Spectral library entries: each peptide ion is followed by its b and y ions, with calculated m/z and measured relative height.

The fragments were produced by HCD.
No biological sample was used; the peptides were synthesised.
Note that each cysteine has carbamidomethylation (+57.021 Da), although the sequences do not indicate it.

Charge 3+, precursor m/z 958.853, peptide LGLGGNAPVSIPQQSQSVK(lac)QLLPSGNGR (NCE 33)
171.113; 1% (b2)
175.119; 3% (y1)
232.140; 2% (y2)
294.148; 1% (y6^2)
341.218; 1% (b4)
346.183; 1% (y3)
398.240; 1% (b5)
403.205; 4% (y4)
490.237; 4% (y5)
512.283; 1% (b6)
571.320; 1% (y10^2)
583.320; 6% (b7)
587.290; 100% (y6)
680.373; 1% (b8)
700.374; 24% (y7)
728.399; 1% (y13^2)
779.441; 6% (b9)
813.458; 14% (y8)
866.473; 4% (b10)
899.974; 1% (y16^2)
941.516; 13% (y9)
948.500; 3% (y17^2)
979.557; 14% (b11)
1088.092; 1% (b21^2)
1141.632; 18% (y10)
1204.668; 1% (b13)
1240.701; 4% (y11)
1327.733; 7% (y12)
1332.727; 1% (b14)
1455.791; 1% (y13)
1542.823; 3% (y14)
1547.818; 1% (b16)
1634.850; 1% (b17)
1670.882; 1% (y15)
1733.918; 1% (b18)
1895.993; 1% (y17)

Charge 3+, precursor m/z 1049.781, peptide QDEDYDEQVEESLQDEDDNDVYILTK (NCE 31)
147.113; 42% (y1)
244.093; 24% (b2)
248.160; 72% (y2)
319.200; 2% (y5^2)
361.245; 100% (y3)
373.135; 20% (b3)
426.247; 1% (y7^2)
474.329; 44% (y4)
483.269; 2% (y8^2)
488.162; 14% (b4)
637.392; 53% (y5)
651.226; 24% (b5)
662.817; 1% (y11^2)
720.330; 5% (y12^2)
736.460; 14% (y6)
766.253; 18% (b6)
784.360; 11% (y13^2)
840.902; 10% (y14^2)
851.487; 9% (y7)
895.295; 29% (b7)
965.530; 14% (y8)
1023.354; 42% (b8)
1062.995; 5% (y18^2)
1080.557; 8% (y9)
1122.422; 24% (b9)
1195.584; 33% (y10)
1251.465; 11% (b10)
1324.627; 16% (y11)
1380.507; 5% (b11)
1439.654; 55% (y12)
1467.539; 5% (b12)
1567.712; 12% (y13)
1580.623; 1% (b13)
1680.796; 2% (y14)
1708.682; 2% (b14)
1767.828; 4% (y15)

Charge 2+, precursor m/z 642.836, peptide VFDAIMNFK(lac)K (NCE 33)
147.113; 15% (y1)
247.144; 48% (b2)
347.229; 72% (y2)
362.171; 79% (b3)
426.736; 3% (y6^2)
433.208; 26% (b4)
494.297; 47% (y3)
546.292; 6% (b5)
608.340; 54% (y4)
739.381; 99% (y5)
852.465; 46% (y6)
923.502; 46% (y7)
1038.529; 100% (y8)
1185.597; 24% (y9)

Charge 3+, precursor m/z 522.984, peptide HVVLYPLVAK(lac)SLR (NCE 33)
175.119; 10% (y1)
237.135; 14% (b2)
288.179; 2% (y4^2)
288.203; 4% (y2)
306.679; 2% (b5^2)
323.698; 5% (y5^2)
336.203; 12% (b3)
355.205; 9% (b6^2)
373.232; 2% (y6^2)
375.235; 19% (y3)
449.287; 36% (b4)
478.300; 6% (y8^2)
575.351; 26% (y4)
612.350; 100% (b5)
646.388; 86% (y5)
709.403; 3% (b6)
745.457; 81% (y6)
822.487; 22% (b7)
858.541; 19% (y7)
921.556; 2% (b8)
955.594; 11% (y8)
992.593; 1% (b9)

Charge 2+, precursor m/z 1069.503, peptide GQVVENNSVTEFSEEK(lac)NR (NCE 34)
175.119; 13% (y1)
186.087; 100% (b2)
285.156; 64% (b3)
289.162; 6% (y2)
384.224; 10% (b4)
489.278; 17% (y3)
618.321; 15% (y4)
747.363; 11% (y5)
834.395; 37% (y6)
981.464; 44% (y7)
982.448; 21% (b17^2)
1110.506; 31% (y8)
1211.554; 72% (y9)
1310.622; 29% (y10)
1397.654; 35% (y11)
1511.697; 17% (y12)
1625.740; 23% (y13)
1754.783; 22% (y14)
1853.851; 7% (y15)